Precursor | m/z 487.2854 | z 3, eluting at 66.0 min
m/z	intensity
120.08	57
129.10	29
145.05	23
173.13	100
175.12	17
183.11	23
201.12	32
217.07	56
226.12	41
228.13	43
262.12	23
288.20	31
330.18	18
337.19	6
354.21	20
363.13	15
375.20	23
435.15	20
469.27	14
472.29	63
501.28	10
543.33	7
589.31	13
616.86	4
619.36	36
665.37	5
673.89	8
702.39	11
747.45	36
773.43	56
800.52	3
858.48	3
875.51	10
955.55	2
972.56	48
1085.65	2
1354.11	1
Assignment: LNFLPQKFPSLR
Estimated confidence: 0.99
Calculated monoisotopic mass: 1458.8347 Da
Precursor error: -0.2 ppm
Cleavages seen: 10 of 11
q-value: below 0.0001
Species: Mus musculus
Fragment ions: y(1) +R 175.12; y(2) +L 288.20; y(4) +PS 472.29; y(5) +F 619.36; y(6) +K 747.45; y(7) +Q 875.51; y(8) +P 972.56; y(9) +L 1085.65; y(9)++ 543.33; y(10)++ +F 616.86; y(11)++ +N 673.89; b(2) +LN 228.13; b(3) +F 375.20; y(7)-NH3 858.48; y(8)-NH3 955.55; y(11)-NH3++ 665.37; int SL-CO 173.13; int SL-H2O 183.11; int SL 201.12; int PQ 226.12; int NF 262.12; int PQK 354.21; int PQKF 501.28; immonium F 120.08

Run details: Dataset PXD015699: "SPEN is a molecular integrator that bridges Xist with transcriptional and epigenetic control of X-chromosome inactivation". This one is from Mus musculus. The sample: material: nuclear extract; extract: GFP-trap immunoprecipitate. Protein digestion was performed with trypsin. These are HCD spectra acquired on Q Exactive HF-X.